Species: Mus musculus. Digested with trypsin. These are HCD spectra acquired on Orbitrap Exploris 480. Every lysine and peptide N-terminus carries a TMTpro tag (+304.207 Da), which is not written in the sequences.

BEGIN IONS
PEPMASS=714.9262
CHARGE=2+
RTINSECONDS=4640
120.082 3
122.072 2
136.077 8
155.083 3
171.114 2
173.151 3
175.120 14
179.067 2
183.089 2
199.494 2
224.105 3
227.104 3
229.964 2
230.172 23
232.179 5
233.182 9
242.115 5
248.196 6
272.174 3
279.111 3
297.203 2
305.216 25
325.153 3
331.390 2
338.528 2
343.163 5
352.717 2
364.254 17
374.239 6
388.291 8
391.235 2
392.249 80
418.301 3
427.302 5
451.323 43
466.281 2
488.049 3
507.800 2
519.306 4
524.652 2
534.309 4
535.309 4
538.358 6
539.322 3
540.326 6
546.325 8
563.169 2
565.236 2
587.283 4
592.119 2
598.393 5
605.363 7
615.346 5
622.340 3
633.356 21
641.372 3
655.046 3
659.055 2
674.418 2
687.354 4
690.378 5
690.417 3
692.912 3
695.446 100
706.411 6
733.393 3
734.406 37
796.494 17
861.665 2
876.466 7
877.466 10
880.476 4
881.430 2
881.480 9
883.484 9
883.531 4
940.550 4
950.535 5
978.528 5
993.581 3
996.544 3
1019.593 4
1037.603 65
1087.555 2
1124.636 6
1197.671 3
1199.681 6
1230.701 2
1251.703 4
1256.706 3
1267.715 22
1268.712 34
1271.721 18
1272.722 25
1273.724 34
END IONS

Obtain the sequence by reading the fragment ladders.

Precursor (2+) at m/z 714.9262: neutral mass 1427.838 Da.

y series (read from the C-terminus; start 19.018, water plus a proton):
y1 451.323: +432.305 = K(+304.21)
y2 598.393: +147.070 = F
y3 695.446: +97.053 = P
y4 796.494: +101.048 = T
y5 883.531: +87.037 = S
y6 940.550: +57.019 = G
y7 1037.603: +97.053 = P
MH+ minus the last y ion: 391.24 = S with the terminal +304.21

The b-ion series, read from the N-terminus, with a start of 1.007 (one proton):
b1 392.249: +391.242 = S with the terminal +304.21
b3 546.325: +154.076 = maybe G + P; order not shown
b4 633.356: +87.031 = S
b5 734.406: +101.050 = T
b7 978.528: +244.122 = maybe F + P, or L/I + M; order not shown
The last b ion falls 432.31 short of MH+ minus water, which corresponds to K(+304.21)

Matched peptide: SPGSTPFK. Calculated mass: 1427.827 Da.

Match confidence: confident, 99%
Assignments: 120.08 immonium F, 155.08 int(PG), 224.11 int(PGS-H2O), 242.12 int(PGS), 305.22 intact tag, 343.16 int(PGST), 364.25 a1+, 392.25 b1+, 451.32 y1+, 519.31 y7++, 546.33 b3+, 587.28 int(PGSTPF), 598.39 y2+, 605.36 a4+, 615.35 b4-H2O+, 633.36 b4+, 695.45 y3+, 706.41 prec-NH3++, 734.41 b5+, 796.49 y4+, 883.53 y5+, 940.55 y6+, 950.54 a7+, 978.53 b7+, 1019.59 y7-H2O+, 1037.60 y7+